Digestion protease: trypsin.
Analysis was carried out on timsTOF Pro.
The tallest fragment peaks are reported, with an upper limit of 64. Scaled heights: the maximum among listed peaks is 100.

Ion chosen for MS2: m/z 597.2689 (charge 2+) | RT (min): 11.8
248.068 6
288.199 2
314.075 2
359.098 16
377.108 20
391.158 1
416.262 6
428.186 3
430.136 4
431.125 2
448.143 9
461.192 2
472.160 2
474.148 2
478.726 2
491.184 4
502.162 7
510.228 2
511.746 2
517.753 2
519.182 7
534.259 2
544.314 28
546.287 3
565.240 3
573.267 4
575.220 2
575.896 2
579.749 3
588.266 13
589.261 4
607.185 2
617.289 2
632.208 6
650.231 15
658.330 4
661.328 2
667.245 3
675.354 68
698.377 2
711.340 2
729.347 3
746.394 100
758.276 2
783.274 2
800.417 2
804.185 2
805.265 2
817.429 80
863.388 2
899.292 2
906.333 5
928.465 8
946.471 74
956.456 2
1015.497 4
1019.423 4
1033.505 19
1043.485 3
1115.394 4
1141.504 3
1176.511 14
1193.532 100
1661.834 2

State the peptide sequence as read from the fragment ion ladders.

Precursor: m/z 597.2689; charge: 2+; neutral mass: 1192.523 Da.

y ladder (C-terminus first), start = water + proton (19.018):
y2 288.199: +269.181 = possibly L/I + R (order not shown)
y3 416.262: +128.063 = Q
y4 544.314: +128.052 = Q
y5 675.354: +131.040 = M
y6 746.394: +71.040 = A
y7 817.429: +71.035 = A
y8 946.471: +129.042 = E
y9 1033.505: +87.034 = S
Gap from the last y ion to MH+: 160.03 = C(+57.02)

We read the b series from the N-terminus, starting from a proton (1.007):
b2 248.068: +247.061 = possibly C(+57.02) + S (order not shown)
b3 377.108: +129.040 = E
b4 448.143: +71.035 = A
b5 519.182: +71.039 = A
b6 650.231: +131.049 = M
b8 906.333: +256.102 = tentatively Q + Q
b9 1019.423: +113.090 = L/I
The whole peptide (MH+ - H2O) lies 156.10 above the last b ion, matching R

The peptide in the match is C[Carbamidomethyl]SEAAMQQIR, at 1192.533 Da by calculation. The masses do not tell L from I, so that choice is not read from the ladders.

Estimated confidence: confident, 99%
Fragment matches: 248.07 -> b2, 288.20 -> y2, 359.10 -> b3-H2O, 377.11 -> b3, 416.26 -> y3, 430.14 -> b4-H2O, 448.14 -> b4, 519.18 -> b5, 544.31 -> y4, 588.27 -> parent-H2O 2+, 632.21 -> b6-H2O, 650.23 -> b6, 658.33 -> y5-NH3, 675.35 -> y5, 746.39 -> y6, 800.42 -> y7-NH3, 817.43 -> y7, 906.33 -> b8, 928.47 -> y8-H2O, 946.47 -> y8, 1015.50 -> y9-H2O, 1019.42 -> b9, 1033.51 -> y9, 1193.53 -> parent